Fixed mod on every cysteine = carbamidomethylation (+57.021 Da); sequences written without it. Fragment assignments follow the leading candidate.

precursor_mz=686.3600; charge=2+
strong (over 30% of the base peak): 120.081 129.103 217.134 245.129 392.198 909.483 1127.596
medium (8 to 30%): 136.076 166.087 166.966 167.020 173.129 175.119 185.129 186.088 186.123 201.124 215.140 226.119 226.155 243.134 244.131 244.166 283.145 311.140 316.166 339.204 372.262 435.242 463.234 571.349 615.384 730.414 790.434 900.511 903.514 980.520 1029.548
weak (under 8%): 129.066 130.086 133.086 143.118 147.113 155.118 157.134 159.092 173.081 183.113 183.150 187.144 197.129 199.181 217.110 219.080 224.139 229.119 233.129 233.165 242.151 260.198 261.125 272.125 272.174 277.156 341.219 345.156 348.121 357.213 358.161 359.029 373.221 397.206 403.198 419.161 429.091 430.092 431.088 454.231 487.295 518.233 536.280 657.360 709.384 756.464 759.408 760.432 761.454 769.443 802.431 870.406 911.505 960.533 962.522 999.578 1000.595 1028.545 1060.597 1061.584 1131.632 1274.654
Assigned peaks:
120.081: imm F
136.076: imm Y
175.119: y1
217.134: a2
233.129: int. PY-CO
245.129: b2
261.125: int. PY
272.174: y2
277.156: int. YL
316.166: int. FAP
373.221: y3
392.198: b3
435.242: a4
463.234: b4
536.280: y4
909.483: y7
980.520: y8
1127.596: y9
1274.654: y10
Matches:
1. PFFAPYLYTPR (very high)
Formula: C70H94N14O15; Precursor error: +2.3 ppm; Taxon: Homo sapiens; Measured neutral mass: 1370.705 Da; Order not fixed by the main ion series: P5-L7

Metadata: The sample material stems from Homo sapiens. Protein digestion was performed with trypsin. Fragmentation mode: HCD.